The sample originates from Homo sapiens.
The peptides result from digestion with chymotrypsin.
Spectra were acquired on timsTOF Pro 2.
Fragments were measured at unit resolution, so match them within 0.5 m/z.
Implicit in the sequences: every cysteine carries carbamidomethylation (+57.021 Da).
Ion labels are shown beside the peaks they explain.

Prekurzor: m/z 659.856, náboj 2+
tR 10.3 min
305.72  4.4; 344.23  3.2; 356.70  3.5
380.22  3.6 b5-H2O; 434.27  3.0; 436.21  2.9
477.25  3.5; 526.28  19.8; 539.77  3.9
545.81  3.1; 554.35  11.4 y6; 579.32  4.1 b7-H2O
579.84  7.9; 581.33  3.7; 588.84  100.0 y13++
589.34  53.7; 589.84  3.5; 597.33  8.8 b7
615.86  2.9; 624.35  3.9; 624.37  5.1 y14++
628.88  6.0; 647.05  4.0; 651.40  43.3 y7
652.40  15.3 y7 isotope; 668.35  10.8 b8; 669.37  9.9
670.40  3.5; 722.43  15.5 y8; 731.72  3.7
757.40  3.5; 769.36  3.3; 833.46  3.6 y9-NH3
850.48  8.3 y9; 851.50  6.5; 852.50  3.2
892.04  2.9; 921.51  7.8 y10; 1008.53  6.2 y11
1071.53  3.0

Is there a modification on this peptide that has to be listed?
No.

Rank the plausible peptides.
{"AAPASAQAPPPAAAK": "99%"}

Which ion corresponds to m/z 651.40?
The signal at m/z 651.40 is annotated y7: the last 7 residues (PPPAAAK), charge 1+.